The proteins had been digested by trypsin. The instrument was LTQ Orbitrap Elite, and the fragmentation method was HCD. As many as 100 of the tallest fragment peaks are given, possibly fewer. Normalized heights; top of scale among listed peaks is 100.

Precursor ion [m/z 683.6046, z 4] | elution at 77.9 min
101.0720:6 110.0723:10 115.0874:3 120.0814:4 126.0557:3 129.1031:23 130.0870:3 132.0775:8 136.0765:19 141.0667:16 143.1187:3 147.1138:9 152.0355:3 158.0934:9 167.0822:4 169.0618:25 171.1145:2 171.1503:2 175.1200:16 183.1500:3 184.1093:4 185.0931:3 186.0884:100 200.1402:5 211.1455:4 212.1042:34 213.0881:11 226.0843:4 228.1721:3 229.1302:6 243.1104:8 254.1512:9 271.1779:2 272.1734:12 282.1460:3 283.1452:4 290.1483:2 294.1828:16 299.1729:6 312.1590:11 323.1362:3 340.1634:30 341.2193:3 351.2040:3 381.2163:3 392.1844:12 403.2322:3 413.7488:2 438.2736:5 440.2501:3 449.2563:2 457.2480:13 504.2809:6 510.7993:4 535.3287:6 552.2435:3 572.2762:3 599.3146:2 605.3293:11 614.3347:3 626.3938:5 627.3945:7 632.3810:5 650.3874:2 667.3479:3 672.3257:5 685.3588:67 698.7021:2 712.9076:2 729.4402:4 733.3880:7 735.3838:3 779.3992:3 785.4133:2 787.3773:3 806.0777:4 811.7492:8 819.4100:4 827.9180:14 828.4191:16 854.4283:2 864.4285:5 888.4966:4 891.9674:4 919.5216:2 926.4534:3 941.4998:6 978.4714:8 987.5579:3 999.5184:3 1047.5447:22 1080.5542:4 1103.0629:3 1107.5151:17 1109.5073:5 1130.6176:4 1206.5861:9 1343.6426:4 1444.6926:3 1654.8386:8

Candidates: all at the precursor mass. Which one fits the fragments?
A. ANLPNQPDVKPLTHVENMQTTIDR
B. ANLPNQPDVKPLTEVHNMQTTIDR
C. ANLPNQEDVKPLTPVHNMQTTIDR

Result: A, ANLPNQPDVKPLTHVENMQTTIDR.

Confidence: near certain
Interpreted peaks: b_2 (186.0884) | internal PNQ (340.1634) | b_2-17 (169.0618) | y_18^2+ (1047.5447) | y_9 (1107.5151) | y_1 (175.1200) | y_14^2+ 13C (828.4191) | y_14^2+ (827.9180) | internal PDV (312.1590) | y_5 (605.3293) | immonium H (110.0723) | y_10 (1206.5861) | a_2 (158.0934) | y_8 (978.4714) | y_21^3+ (811.7492) | y_14 (1654.8386) | y_6 (733.3880) | b_3 (299.1729) | immonium Q (101.0720) | y_4 (504.2809) | y_16^2+ (941.4998) | y_11^2+ (672.3257) | y_7 (864.4285) | y_15^2+ (891.9674) | y_11 (1343.6426) | y_14-17^2+ (819.4100) | b_7 (735.3838) | y_3 (403.2322) | y_19-17^2+ (1103.0629) | b_3-17 (282.1460) | internal PDVK (440.2501) | y_13^2+ (779.3992) | y_12 (1444.6926) | internal PNQPD (552.2435) | internal PLTH (449.2563) | a_3 (271.1779) | y_18^3+ (698.7021) | internal PDVKPL (650.3874) | y_2 (290.1483)